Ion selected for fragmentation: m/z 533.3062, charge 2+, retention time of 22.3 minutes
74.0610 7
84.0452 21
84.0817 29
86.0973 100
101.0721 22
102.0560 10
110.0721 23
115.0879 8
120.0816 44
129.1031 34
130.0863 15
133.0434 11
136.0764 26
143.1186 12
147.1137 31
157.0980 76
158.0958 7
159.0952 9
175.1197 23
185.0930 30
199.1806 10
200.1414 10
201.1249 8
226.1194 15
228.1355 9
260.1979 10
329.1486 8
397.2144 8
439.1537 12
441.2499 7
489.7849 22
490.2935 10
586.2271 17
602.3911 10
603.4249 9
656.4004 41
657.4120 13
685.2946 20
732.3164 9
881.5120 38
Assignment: SPPQPLGELK - 0.99
Modifications: none
Chemical formula: C48H80N12O15
Calculated monoisotopic mass: 1064.5866 Da
Mass error: +10.5 ppm
Bonds covered: 5 of 9
From protein: Uncharacterized protein MISP3 (MISP3, Q96FF7)
Species: Homo sapiens
Residues the ladder does not order: P3-Q4, P5-E8
Labelled peaks: 84.0452 -> E-H2O immonium, 84.0817 -> K-NH3 immonium, 86.0973 -> L/I immonium, 101.0721 -> Q immonium, 102.0560 -> E immonium, 129.1031 -> y1-H2O, 130.0863 -> y1-NH3, 147.1137 -> y1, 157.0980 -> a2, 185.0930 -> b2, 226.1194 -> internal PQ, 260.1979 -> y2, 489.7849 -> y9++, 656.4004 -> y6, 881.5120 -> y8

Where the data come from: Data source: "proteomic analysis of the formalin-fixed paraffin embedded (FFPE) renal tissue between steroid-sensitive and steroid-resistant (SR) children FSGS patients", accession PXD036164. Sample from Homo sapiens. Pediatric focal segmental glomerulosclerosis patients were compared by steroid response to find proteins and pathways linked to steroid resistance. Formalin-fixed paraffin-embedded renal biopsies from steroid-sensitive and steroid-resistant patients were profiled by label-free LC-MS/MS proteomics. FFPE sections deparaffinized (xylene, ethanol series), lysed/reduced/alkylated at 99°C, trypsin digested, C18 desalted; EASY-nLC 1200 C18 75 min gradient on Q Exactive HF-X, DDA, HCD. Experimental condition: material: kidney biopsy, formalin-fixed paraffin-embedded; clinical group: focal segmental glomerulosclerosis (children). Proteolysis: trypsin. Fragmentation mode: HCD.